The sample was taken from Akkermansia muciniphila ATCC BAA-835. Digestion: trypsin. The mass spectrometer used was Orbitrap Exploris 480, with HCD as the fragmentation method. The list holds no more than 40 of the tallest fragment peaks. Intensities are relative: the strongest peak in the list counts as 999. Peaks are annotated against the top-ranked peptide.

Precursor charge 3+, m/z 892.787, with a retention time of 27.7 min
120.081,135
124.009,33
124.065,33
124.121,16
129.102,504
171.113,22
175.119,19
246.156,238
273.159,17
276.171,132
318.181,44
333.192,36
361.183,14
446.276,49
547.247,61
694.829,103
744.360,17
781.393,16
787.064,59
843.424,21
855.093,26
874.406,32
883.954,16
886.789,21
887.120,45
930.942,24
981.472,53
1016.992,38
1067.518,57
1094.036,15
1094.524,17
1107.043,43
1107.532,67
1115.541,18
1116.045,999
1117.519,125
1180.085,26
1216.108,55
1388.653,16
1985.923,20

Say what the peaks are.
* 175.119 = y1
* 246.156 = y2
* 361.183 = y3
* 547.247 = y5
* 1388.653 = y12
* 694.829 = y12++
* 874.406 = y15++
* 930.942 = y16++
* 981.472 = y17++
* 1016.992 = y18++
* 1067.518 = y19++
* 1116.045 = y20++
* 1180.085 = y21++
* 787.064 = y21+++
* 855.093 = y23+++
* 171.113 = b2
* 318.181 = b3
* 446.276 = b4
* 1216.108 = b22++
* 1107.043 = y20-H2O++
* 1107.532 = y20-NH3++
* 886.789 = precursor-H2O+++
* 276.171 = internal FK
* 333.192 = internal GFK
* 120.081 = Imm-F
* 887.120 = precursor-H2O+++ M+1

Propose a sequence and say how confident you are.
* IGFKPTATLMIDQQTVNRDGEDAR: confident